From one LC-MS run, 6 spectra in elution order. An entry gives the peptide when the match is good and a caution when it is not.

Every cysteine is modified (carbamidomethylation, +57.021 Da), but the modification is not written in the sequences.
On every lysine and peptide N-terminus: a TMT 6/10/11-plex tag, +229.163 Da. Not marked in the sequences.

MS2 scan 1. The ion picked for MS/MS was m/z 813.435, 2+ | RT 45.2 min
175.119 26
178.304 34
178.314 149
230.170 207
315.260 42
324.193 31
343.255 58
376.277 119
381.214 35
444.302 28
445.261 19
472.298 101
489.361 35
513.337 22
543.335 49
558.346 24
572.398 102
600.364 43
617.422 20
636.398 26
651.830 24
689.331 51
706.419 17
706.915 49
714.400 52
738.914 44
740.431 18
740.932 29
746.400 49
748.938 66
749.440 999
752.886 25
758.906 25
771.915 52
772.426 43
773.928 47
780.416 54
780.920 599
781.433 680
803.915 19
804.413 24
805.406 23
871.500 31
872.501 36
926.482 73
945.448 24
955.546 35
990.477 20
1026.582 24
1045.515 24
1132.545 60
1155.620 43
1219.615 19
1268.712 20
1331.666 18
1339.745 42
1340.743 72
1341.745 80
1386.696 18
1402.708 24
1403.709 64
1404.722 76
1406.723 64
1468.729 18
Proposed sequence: LEAGM(+15.99)QDM(+15.99)LK (prob. 90%)
Calculated mass: 1624.8570 Da
Interpreted peaks:
y1 376.277
y2 489.361
y3 636.398
b1 343.255
b2 472.298
b3 543.335
b7 990.477
y3-64 572.398
y9-64 1219.615
b7-64 926.482
a1 315.260
a2 444.302
whole tag 230.170

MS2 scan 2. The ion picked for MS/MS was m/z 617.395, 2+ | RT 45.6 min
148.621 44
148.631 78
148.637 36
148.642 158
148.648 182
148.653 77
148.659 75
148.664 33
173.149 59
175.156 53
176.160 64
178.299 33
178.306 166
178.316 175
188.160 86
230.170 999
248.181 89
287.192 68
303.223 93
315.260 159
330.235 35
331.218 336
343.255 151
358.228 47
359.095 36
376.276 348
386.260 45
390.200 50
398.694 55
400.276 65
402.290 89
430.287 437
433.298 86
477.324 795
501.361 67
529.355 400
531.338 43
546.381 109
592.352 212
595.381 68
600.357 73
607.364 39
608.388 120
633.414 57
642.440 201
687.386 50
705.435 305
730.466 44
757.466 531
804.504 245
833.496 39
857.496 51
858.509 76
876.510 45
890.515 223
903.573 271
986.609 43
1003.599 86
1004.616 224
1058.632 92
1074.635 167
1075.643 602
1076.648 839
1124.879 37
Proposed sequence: TVVLDTK (prob. 99%)
Calculated mass: 1232.7746 Da
Interpreted peaks:
y1 376.276
y2 477.324
y3 592.352
y4 705.435
y5 804.504
y6 903.573
b1 331.218
b2 430.287
b3 529.355
b4 642.440
b5 757.466
b6 858.509
a1 303.223
a2 402.290
a3 501.361
precursor-18^2+ 608.388
whole tag 230.170

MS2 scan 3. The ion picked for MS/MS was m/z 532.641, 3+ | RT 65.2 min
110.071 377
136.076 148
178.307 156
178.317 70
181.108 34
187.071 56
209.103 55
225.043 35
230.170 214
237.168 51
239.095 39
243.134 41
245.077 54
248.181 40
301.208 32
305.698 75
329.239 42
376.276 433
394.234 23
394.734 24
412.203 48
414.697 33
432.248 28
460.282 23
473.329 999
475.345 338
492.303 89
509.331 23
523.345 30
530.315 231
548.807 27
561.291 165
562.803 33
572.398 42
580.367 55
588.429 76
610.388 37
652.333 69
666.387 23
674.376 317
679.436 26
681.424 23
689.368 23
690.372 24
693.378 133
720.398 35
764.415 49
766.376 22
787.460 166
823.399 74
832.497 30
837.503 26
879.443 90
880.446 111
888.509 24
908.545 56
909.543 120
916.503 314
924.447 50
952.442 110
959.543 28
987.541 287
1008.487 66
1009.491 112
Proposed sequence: AASAYADELVK (prob. 99%)
Calculated mass: 1594.8972 Da
Interpreted peaks:
y1 376.276
y2 475.345
y3 588.429
y5 832.497
b1 301.208
b4 530.315
b5 693.378
b6 764.415
b7 879.443
b8 1008.487
Imm-Y 136.076
whole tag 230.170
Probable second peptide in the scan: MAEILEAHPK, 3+, precursor 532.98. Ions: b2 432.248, y2 473.329, b3 561.291, y3 610.388, b4 674.376, y4 681.424, b5 787.460, b6 916.503, b7 987.541

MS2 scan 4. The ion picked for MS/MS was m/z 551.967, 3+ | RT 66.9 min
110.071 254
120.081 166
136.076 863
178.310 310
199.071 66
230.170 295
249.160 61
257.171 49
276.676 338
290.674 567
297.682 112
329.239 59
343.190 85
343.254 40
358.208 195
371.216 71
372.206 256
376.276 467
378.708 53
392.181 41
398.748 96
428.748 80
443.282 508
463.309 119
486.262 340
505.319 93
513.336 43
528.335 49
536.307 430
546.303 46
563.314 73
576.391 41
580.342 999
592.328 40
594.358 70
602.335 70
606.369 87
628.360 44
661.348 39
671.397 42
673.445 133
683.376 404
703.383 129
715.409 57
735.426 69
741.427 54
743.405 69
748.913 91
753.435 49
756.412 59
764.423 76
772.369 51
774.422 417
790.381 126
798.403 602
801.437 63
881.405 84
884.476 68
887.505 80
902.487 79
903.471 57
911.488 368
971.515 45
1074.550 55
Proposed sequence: VNHYLDFCK (prob. 99%)
Calculated mass: 1652.8750 Da
Interpreted peaks:
y1 376.276
y2 536.307
y3 683.376
y4 798.403
y5 911.488
y6 1074.550
b1 329.239
b2 443.282
b3 580.342
b3^2+ 290.674
b4 743.405
b4^2+ 372.206
b5^2+ 428.748
b6 971.515
b6^2+ 486.262
b3-17 563.314
a4 715.409
YLD internal 392.181
Imm-H 110.071
Imm-F 120.081
Imm-Y 136.076
whole tag 230.170

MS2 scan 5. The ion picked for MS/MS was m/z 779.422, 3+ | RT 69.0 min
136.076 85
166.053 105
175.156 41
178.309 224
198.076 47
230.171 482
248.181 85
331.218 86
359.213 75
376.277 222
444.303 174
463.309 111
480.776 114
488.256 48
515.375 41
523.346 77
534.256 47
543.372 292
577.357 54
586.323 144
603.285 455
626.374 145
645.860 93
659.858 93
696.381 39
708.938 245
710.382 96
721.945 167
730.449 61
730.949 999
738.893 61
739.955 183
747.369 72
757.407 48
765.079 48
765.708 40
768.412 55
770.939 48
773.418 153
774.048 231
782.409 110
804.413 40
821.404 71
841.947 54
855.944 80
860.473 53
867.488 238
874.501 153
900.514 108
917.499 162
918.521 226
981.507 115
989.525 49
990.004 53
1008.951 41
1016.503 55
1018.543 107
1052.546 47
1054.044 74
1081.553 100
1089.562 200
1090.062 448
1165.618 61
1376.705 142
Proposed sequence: EEDKPNFTGSFYSK (prob. 99%)
Calculated mass: 2335.2305 Da
Interpreted peaks:
y1 376.277
y2 463.309
y3 626.374
y5 860.473
y6 917.499
y7 1018.543
y8 1165.618
y10 1376.705
y11^2+ 867.488
y13^2+ 989.525
b1 359.213
b2 488.256
b3 603.285
b4^2+ 480.776
b6^2+ 586.323
b7^2+ 659.858
b8^2+ 710.382
b9^2+ 738.893
b10^2+ 782.409
b11^2+ 855.944
a1 331.218
precursor-18^3+ 773.418
Imm-Y 136.076
whole tag 230.171

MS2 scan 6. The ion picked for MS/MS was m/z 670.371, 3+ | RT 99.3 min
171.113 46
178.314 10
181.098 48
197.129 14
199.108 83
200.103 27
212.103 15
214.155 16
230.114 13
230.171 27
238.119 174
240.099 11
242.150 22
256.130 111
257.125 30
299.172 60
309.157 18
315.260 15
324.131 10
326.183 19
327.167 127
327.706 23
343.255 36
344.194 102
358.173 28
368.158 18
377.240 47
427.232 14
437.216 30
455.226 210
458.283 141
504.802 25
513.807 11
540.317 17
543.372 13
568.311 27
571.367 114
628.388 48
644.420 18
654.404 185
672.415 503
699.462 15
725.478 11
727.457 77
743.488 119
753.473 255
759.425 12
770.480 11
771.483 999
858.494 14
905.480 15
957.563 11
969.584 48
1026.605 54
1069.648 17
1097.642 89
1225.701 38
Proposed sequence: ELWTVVFPSESEK (prob. 60%)
Interpreted peaks:
y6 905.480
b4 759.425
b5 858.494
b6 957.563
whole tag 230.171

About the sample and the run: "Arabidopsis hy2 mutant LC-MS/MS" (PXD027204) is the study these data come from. The sample was taken from Arabidopsis thaliana. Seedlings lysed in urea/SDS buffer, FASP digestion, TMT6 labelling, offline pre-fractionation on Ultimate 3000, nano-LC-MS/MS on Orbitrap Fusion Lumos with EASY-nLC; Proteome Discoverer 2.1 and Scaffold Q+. The sample: strain: Col-4; material: seedlings; genotype: wild type; medium: half-strength Murashige and Skoog, 1% sucrose, agar; fraction: 5. Proteins were cut into peptides with trypsin. The peptide ions were fragmented by HCD; the mass spectrometer was Orbitrap Fusion Lumos.